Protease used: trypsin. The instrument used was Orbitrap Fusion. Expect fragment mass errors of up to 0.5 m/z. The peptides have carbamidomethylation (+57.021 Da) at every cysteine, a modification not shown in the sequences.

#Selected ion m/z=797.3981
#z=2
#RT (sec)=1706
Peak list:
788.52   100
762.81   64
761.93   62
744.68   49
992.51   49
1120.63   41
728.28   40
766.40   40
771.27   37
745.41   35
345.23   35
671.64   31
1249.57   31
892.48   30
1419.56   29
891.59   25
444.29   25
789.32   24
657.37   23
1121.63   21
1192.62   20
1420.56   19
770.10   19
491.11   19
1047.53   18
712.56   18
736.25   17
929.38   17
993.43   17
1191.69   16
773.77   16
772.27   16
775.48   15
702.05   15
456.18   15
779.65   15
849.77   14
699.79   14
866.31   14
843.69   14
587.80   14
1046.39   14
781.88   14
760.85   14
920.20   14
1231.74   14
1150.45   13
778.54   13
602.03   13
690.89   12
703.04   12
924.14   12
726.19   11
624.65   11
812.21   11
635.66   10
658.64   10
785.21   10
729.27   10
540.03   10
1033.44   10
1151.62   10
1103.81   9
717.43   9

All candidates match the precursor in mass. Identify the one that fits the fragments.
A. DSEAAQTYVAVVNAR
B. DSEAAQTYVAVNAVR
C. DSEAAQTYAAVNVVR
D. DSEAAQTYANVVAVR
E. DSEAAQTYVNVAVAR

Candidate D: DSEAAQTYANVVAVR. Matches (b and y ions) = 9 for A, 11 for B, 10 for C, 14 for D and 11 for E.

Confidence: almost certain, 99%
Explained peaks: 345.23 [y3], 444.29 [y4], 456.18 [b5-H2O], 657.37 [y6], 728.28 [y7], 729.27 [y7 M+1], 788.52 [precursor-H2O++], 866.31 [b8], 891.59 [y8], 992.51 [y9], 993.43 [y9 M+1], 1033.44 [b10-H2O], 1120.63 [y10], 1121.63 [y10 M+1], 1150.45 [b11], 1151.62 [b11 M+1], 1191.69 [y11], 1249.57 [b12], 1419.56 [b14], 1420.56 [b14 M+1]